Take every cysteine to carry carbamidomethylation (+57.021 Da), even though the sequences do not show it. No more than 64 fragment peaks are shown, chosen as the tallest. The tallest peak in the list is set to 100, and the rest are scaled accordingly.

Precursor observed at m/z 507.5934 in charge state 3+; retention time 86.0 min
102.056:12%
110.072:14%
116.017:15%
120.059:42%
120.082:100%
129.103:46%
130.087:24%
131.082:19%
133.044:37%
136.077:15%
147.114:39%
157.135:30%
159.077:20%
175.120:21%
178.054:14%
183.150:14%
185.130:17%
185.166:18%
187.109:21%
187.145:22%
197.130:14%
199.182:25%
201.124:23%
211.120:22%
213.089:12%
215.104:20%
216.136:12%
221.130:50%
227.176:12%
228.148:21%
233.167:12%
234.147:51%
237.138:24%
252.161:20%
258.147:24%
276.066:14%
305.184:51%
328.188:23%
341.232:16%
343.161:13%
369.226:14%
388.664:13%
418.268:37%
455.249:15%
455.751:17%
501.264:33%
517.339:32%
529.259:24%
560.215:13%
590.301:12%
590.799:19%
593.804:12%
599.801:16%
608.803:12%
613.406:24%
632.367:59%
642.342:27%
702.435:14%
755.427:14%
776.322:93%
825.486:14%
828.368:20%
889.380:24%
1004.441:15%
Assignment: ARICCDLDVLASK [almost certain, 99%]
Modified residues: only the fixed ones | Molecular formula: C62H109N19O21S2 | Monoisotopic mass: 1519.7487 Da | Protein's organism: Homo sapiens | Residues whose order the peaks leave open: A1-R2, C5-D6
Peak assignments:
147.114,y1
234.147,y2
305.184,y3
418.268,y4
517.339,y5
632.367,y6
228.148,b2
341.232,b3
501.264,b4
776.322,b6
388.664,b6^2
1004.441,b8
608.803,b10^2
129.103,y1-H2O
130.087,y1-NH3
216.136,y2-H2O
201.124,y4-NH3^2
211.120,b2-NH3
599.801,b10-H2O^2
328.188,int. LDV
133.044,Imm-C(cam)

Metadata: The sample originates from Homo sapiens. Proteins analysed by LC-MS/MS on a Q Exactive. Recorded for this sample: method: Q Exactive, LC-MS/MS. The protease here was trypsin. These are HCD spectra.